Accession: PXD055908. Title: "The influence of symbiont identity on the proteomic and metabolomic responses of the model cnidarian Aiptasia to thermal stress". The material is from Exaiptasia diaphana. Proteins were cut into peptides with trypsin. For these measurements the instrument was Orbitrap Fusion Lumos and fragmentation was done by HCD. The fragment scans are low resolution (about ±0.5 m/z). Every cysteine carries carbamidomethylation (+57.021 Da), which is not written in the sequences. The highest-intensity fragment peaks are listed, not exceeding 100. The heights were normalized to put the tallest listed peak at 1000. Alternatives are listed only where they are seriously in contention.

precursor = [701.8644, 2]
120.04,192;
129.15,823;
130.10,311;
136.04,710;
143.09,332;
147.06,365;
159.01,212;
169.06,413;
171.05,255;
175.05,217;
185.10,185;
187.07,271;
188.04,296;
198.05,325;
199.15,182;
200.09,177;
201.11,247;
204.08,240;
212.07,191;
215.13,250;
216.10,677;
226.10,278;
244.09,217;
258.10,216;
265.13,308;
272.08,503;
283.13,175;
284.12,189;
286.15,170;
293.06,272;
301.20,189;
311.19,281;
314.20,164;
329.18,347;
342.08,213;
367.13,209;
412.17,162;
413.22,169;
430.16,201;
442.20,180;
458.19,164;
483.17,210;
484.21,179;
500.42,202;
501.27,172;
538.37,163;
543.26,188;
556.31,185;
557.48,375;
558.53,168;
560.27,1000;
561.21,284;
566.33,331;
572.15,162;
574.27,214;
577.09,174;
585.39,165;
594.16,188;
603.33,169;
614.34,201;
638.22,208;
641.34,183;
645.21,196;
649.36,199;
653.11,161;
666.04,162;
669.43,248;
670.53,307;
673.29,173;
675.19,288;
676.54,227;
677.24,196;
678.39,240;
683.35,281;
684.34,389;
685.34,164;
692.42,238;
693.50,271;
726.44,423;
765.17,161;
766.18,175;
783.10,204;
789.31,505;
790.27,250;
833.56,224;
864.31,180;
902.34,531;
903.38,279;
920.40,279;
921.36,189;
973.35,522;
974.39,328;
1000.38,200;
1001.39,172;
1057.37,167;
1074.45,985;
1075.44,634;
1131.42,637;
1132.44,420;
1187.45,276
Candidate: NTITAINDPTNTK (confidence 99%)
Mods: none; Formula: C58H99N17O23; Precursor error: +3.0 ppm; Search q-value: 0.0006; Protein match: Metalloendopeptidase (A0A913Y2P2); Residues: 249-261; Protein's organism: Exaiptasia diaphana; Measured neutral mass: 1401.714 Da
Ion assignments: 147.06 is y1, 560.27 is y5, 675.19 is y6, 789.31 is y7, 902.34 is y8, 973.35 is y9, 1074.45 is y10, 1187.45 is y11, 216.10 is b2, 329.18 is b3, 430.16 is b4, 614.34 is b6, 543.26 is y5-NH3, 198.05 is b2-H2O, 311.19 is b3-H2O, 412.17 is b4-H2O, 413.22 is b4-NH3, 483.17 is b5-H2O, 188.04 is a2, 301.20 is a3, 561.21 is y5 M+1, 790.27 is y7 M+1, 903.38 is y8 M+1, 974.39 is y9 M+1, 1075.44 is y10 M+1